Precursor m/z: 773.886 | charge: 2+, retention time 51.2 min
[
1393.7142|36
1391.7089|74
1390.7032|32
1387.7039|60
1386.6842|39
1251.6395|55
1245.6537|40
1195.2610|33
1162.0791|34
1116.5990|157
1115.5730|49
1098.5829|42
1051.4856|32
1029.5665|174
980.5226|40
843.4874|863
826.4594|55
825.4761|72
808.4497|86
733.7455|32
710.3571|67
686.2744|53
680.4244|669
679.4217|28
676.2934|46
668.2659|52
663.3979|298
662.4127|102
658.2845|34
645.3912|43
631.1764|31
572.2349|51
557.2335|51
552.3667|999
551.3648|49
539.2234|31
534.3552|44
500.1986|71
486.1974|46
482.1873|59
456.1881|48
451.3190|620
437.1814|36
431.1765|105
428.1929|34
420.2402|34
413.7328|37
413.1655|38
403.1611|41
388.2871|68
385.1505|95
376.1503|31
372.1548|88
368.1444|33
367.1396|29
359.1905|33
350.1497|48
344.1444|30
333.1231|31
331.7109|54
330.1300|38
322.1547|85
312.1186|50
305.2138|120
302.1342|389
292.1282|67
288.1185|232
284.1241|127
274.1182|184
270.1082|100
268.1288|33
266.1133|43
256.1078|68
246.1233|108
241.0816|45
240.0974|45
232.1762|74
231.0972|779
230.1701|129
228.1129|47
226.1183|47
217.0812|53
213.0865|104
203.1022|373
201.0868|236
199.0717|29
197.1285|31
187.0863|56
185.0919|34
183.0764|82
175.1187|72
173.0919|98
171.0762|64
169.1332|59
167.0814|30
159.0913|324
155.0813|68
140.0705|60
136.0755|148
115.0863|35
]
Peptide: TEAESWYQTK(+304.21), probability 0.99
PTMs: a TMTpro tag on K10
Elemental formula: C63[13C]7H104N14[15N]2O23
Share of listed intensity explained: 75%
Backbone bonds with an ion: 8 of 9
Peaks accounted for: 451.3190: y1 +K(+304.21), 552.3667: y2 +T, 680.4244: y3 +Q, 843.4874: y4 +Y, 1029.5665: y5 +W, 1116.5990: y6 +S, 231.0972: b2 +TE, 302.1342: b3 +A, 431.1765: b4 +E, 534.3552: y2-H2O, 662.4127: y3-H2O, 663.3979: y3-NH3, 825.4761: y4-H2O, 826.4594: y4-NH3, 1098.5829: y6-H2O, 213.0865: b2-H2O, 284.1241: b3-H2O, 413.1655: b4-H2O, 500.1986: b5-H2O, 686.2744: b6-H2O, 203.1022: a2, 173.0919: internal-EA-CO, 183.0764: internal-EA-H2O, 199.0717: internal-ES-H2O, 201.0868: internal-EA, 217.0812: internal-ES, 246.1233: internal-SW-CO, 256.1078: internal-SW-H2O, 270.1082: internal-AES-H2O, 274.1182: internal-SW, 288.1185: internal-AES, 292.1282: internal-YQ, 312.1186: internal-EAE-H2O, 322.1547: internal-WY-CO, 330.1300: internal-EAE, 350.1497: internal-WY, 385.1505: internal-ESW-H2O, 403.1611: internal-ESW, 437.1814: internal-SWY, 136.0755: Imm-Y, 159.0913: Imm-W, 305.2138: cleaved tag

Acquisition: Sample organism: Homo sapiens. For digestion, trypsin was used. Setup: Orbitrap Exploris 480, HCD.